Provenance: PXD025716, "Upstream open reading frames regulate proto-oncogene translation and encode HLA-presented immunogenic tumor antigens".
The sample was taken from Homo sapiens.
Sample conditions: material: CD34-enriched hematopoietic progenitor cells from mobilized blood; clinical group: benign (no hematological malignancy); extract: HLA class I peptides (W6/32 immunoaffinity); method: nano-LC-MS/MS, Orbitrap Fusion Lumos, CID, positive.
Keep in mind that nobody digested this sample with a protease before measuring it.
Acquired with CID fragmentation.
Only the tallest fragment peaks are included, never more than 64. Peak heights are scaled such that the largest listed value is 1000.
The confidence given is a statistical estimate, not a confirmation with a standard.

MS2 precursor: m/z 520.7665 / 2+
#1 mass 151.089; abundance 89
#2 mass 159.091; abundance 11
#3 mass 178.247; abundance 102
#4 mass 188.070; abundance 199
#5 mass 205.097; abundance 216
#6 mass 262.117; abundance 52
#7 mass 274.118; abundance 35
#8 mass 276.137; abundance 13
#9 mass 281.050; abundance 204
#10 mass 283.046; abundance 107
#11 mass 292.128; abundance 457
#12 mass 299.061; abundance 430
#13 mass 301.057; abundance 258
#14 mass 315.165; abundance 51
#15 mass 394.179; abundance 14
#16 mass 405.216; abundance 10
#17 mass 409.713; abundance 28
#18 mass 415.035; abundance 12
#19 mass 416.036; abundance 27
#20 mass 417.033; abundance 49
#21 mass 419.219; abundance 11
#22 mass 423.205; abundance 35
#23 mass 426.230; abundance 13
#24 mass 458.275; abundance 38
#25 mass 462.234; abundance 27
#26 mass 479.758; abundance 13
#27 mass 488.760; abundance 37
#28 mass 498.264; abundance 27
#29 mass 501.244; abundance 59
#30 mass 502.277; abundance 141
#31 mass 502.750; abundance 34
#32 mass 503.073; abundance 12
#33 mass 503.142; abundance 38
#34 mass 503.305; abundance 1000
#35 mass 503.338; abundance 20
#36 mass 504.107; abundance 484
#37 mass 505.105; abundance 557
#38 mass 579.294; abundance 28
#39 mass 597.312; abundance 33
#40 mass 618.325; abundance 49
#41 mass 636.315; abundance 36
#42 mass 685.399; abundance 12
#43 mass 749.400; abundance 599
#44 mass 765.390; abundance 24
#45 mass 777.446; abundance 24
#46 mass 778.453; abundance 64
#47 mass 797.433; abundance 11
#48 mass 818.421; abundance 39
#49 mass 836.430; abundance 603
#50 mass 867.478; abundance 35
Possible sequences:
- KM[+15.9949]FVGGLSW, probability 99%
PTMs: oxidation on M2
Chemical formula: C49H73N11O12S
Precursor error: +2.3 ppm
Explained intensity: 37%
From protein: Heterogeneous nuclear ribonucleoprotein A/B (HNRNPAB, Q99729)
Protein's organism: Homo sapiens
What each peak is: 159.091: immonium W | 205.097: y(1) | 274.118: y(2)-H2O | 276.137: b(2) | 292.128: y(2) | 315.165: int(GGLS) | 394.179: int(M[+15.9949]FV) | 405.216: y(3) | 409.713: b(8)-H2O 2+ | 423.205: b(3) | 458.275: b(4)-CH4SO | 462.234: y(4) | 501.244: y(5)-H2O | 579.294: b(5) | 618.325: y(6) | 636.315: b(6) | 685.399: b(7)-CH4SO | 749.400: b(7) | 765.390: y(7) | 818.421: b(8)-H2O | 836.430: b(8)